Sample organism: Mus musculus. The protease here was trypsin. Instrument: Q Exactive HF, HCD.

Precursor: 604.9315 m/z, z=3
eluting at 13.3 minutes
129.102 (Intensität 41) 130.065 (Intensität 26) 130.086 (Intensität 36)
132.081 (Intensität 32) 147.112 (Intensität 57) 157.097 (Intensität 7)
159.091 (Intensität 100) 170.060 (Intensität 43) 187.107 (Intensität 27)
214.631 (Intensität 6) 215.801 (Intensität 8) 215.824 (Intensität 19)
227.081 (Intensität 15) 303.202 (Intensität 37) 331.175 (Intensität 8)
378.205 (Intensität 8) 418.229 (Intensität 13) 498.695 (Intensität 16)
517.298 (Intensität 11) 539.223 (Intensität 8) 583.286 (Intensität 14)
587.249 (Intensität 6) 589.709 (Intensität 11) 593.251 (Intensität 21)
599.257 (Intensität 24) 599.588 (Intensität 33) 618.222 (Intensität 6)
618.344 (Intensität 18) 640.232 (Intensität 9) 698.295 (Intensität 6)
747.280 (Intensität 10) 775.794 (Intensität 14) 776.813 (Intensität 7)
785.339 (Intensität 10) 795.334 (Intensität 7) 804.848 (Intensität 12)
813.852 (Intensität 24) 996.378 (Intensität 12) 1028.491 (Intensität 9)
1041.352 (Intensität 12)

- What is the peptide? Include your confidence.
  WGSSDDHGSEHTVDGVK - very strong, 99%

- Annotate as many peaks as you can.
  y1 = 147.112, y3 = 303.202, y4 = 418.229, y5 = 517.298, y6 = 618.344, y7^2 = 378.205, y10 = 1028.491, y11^2 = 583.286, y15^2 = 785.339, y16^2 = 813.852, y1-H2O = 129.102, y1-NH3 = 130.086, y16-H2O^2 = 804.848, precursor-NH3^3 = 599.257, internal GV = 157.097, immonium W = 159.091, precursor-NH3^3 M+1 = 599.588

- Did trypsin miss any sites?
  None.

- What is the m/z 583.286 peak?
  The m/z 583.286 peak is y11^2, meaning the last 11 residues (HGSEHTVDGVK), charge 2+.